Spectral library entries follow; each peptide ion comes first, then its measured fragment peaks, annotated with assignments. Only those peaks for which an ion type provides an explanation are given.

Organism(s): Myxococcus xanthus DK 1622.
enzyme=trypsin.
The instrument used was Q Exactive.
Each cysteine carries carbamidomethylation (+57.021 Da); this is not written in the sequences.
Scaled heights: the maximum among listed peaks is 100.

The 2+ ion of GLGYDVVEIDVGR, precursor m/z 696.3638
#1 102.055 9% <imm. E>
#2 136.076 55% <imm. Y>
#3 143.118 100% <a2>
#4 171.113 44% <b2>
#5 175.119 17% <y1>
#6 193.097 27% <internal GY-CO>
#7 201.123 7% <internal VE-CO>
#8 221.092 12% <internal GY>
#9 228.134 34% <b3>
#10 229.118 10% <internal VE>
#11 232.141 12% <y2>
#12 279.097 7% <internal YD>
#13 331.208 44% <y3>
#14 336.119 30% <internal GYD>
#15 435.187 8% <internal GYDV>
#16 446.236 18% <y4>
#17 488.213 8% <b5-H2O>
#18 501.266 14% <y9^2>
#19 506.219 7% <b5>
#20 559.322 23% <y5>
#21 587.283 6% <b6-H2O>
#22 670.355 5% <y6-H2O>
#23 687.352 7% <parent-H2O^2>
#24 688.362 56% <y6>
#25 787.430 87% <y7>
#26 886.498 36% <y8>
#27 1001.526 69% <y9>
#28 1164.586 8% <y10>
#29 1221.605 31% <y11>
Probability correct: 0.99

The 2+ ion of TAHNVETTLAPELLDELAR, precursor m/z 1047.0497
#1 175.119 17% <y1>
#2 246.158 3% <y2>
#3 252.109 28% <internal HN>
#4 292.141 12% <b3-H2O>
#5 310.151 54% <b3>
#6 351.178 10% <internal HNV>
#7 359.241 3% <y3>
#8 396.199 7% <a4>
#9 424.193 54% <b4>
#10 488.284 21% <y4>
#11 495.267 13% <a5>
#12 505.253 3% <b5-H2O>
#13 523.263 54% <b5>
#14 603.314 4% <y5>
#15 634.295 4% <b6-H2O>
#16 652.304 31% <b6>
#17 716.389 9% <y6>
#18 735.338 11% <b7-H2O>
#19 753.352 9% <b7>
#20 829.478 7% <y7>
#21 836.390 12% <b8-H2O>
#22 854.396 6% <b8>
#23 949.471 16% <b9-H2O>
#24 952.496 7% <y17-NH3^2>
#25 961.005 17% <y17^2>
#26 967.483 15% <b9>
#27 1020.502 8% <b10-H2O>
#28 1038.044 4% <parent-H2O^2>
#29 1038.524 40% <b10>
#30 1055.574 100% <y9>
#31 1126.610 72% <y10>
#32 1239.692 31% <y11>
#33 1340.742 31% <y12>
#34 1441.793 38% <y13>
#35 1570.832 58% <y14>
#36 1669.904 23% <y15>
#37 1766.903 3% <y16-NH3>
#38 1783.949 38% <y16>
Probability correct: 0.99

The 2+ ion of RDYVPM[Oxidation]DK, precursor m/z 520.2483
#1 72.082 42% <imm. V>
#2 84.081 75% <imm. K-NH3>
#3 129.102 85% <y1-H2O>
#4 130.087 43% <y1-NH3>
#5 136.076 12% <imm. Y>
#6 147.113 68% <y1>
#7 262.140 42% <y2>
#8 272.134 14% <b2>
#9 360.122 12% <internal PM[Oxidation]D>
#10 407.203 12% <a3>
#11 435.197 16% <b3>
#12 442.230 32% <y4-CH4SO>
#13 488.248 95% <parent-CH4SO^2>
#14 517.237 9% <b4-NH3>
#15 534.267 100% <b4>
#16 714.354 11% <b6-CH4SO>
#17 829.380 31% <b7-CH4SO>
Probability correct: 0.99

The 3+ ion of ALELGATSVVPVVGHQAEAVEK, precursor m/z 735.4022
#1 157.134 71% <a2>
#2 169.133 6% <internal VP-CO>
#3 171.113 5% <internal LG>
#4 185.129 83% <b2>
#5 187.108 8% <internal SV>
#6 197.129 16% <internal VP>
#7 215.139 15% <internal LE-CO>
#8 225.123 6% <internal LE-H2O>
#9 242.150 7% <internal LGA>
#10 243.134 13% <internal LE>
#11 258.145 5% <y2-H2O>
#12 276.155 7% <y2>
#13 286.176 5% <a3>
#14 288.155 14% <y5^2>
#15 296.197 5% <internal VVP>
#16 314.171 50% <b3>
#17 359.192 7% <internal ATSV>
#18 371.191 8% <internal ELGA>
#19 534.278 6% <y10^2>
#20 632.338 58% <y12^2>
#21 681.872 14% <y13^2>
#22 682.372 14% <y13^2 isotope>
#23 774.398 5% <y7>
#24 774.925 7% <y15^2>
#25 825.448 7% <y16^2>
#26 911.458 6% <y8>
#27 968.480 19% <y9>
#28 1067.549 11% <y10>
#29 1263.669 100% <y12>
#30 1362.741 13% <y13>
Probability correct: 0.99